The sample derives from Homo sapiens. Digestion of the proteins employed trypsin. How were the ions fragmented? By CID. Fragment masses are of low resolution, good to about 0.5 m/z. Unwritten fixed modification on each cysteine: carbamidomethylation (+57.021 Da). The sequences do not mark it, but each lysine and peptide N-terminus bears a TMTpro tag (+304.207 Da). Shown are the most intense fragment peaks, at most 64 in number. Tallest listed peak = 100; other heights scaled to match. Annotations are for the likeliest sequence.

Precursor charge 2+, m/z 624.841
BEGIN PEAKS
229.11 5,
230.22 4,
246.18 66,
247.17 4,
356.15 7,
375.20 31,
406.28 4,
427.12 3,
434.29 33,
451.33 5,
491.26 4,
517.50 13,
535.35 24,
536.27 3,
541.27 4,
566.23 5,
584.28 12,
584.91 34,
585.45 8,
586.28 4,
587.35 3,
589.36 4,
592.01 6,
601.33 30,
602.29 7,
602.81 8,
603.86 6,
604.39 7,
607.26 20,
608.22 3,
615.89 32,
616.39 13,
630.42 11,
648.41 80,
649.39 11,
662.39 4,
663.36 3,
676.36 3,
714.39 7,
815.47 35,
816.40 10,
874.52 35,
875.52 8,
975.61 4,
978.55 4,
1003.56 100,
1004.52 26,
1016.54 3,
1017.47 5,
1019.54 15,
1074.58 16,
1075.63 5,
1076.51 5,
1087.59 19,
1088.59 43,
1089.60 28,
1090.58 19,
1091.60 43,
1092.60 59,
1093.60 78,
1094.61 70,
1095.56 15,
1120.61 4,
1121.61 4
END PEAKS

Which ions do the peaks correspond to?
| m/z | ion |
|---|---|
| 229.11 | y2-17 |
| 246.18 | y2 |
| 375.20 | y3 |
| 406.28 | a1 |
| 434.29 | b1 |
| 535.35 | b2 |
| 536.27 | b2 iso1 |
| 584.28 | y5-17 |
| 601.33 | y5 |
| 602.29 | y5 iso1 |
| 615.89 | prec-18^2+ |
| 630.42 | b3-18 |
| 648.41 | b3 |
| 649.39 | b3 iso1 |
| 714.39 | y6 |
| 815.47 | y7 |
| 816.40 | y7 iso1 |
| 874.52 | b5 |
| 875.52 | b5 iso1 |
| 975.61 | a6 |
| 1003.56 | b6 |
| 1004.52 | b6 iso1 |
| 1074.58 | b7 |
| 1075.63 | b7 iso1 |

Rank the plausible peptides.
ETIPEEAR
ID confidence: 0.99

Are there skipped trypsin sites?
Count: 0.

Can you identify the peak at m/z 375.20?
That peak, m/z 375.20, is y3: the last 3 residues (EAR), charge 1+.

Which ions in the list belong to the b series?
b1, b2, b3, b5, b6 and b7.

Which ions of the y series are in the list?
y2, y3, y5, y6 and y7.